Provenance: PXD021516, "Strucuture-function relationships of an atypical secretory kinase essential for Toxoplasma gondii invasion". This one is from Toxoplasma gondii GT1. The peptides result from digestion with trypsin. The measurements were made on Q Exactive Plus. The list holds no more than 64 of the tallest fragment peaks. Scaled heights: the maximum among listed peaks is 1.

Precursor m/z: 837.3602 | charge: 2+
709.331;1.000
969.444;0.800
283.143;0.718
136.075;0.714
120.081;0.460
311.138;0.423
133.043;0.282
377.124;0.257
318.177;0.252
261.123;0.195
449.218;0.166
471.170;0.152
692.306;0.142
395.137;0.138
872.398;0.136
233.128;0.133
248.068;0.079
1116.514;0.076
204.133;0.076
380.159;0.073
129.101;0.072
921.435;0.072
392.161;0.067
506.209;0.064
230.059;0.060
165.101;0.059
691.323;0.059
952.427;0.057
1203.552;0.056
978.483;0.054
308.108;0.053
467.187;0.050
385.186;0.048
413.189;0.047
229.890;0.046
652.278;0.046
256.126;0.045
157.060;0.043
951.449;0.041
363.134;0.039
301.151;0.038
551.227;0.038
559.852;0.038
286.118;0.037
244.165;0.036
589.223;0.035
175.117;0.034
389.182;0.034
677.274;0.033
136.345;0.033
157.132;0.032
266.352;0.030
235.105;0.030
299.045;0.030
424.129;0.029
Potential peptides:
* YFC[+57.0215]SFPYPYMNGK [99%]
Formula: C80H104N16O20S2
Calculated monoisotopic mass: 1672.7054 Da
Error: +0.3 ppm
Intensity explained: 86%
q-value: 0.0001
Neutral mass: 1672.706 Da
Ions assigned: y6 = 709.331; y8 = 969.444; a2 = 283.143; imm. Y = 136.075; imm. F = 120.081; b2 = 311.138; imm. C(cam) = 133.043; internal FC[+57.0215]S-H2O = 377.124; y3 = 318.177; internal PY = 261.123; y4 = 449.218; b3 = 471.170; y6-NH3 = 692.306; internal FC[+57.0215]S = 395.137; y7 = 872.398; internal PY-CO = 233.128; internal C[+57.0215]S = 248.068; y9 = 1116.514; y2 = 204.133; y1-H2O = 129.101; internal PYM = 392.161; internal PYMN = 506.209; internal C[+57.0215]S-H2O = 230.059; y8-NH3 = 952.427; y10 = 1203.552; internal FC[+57.0215] = 308.108; internal PYPYM = 652.278; y3-NH3 = 301.151; internal SF = 235.105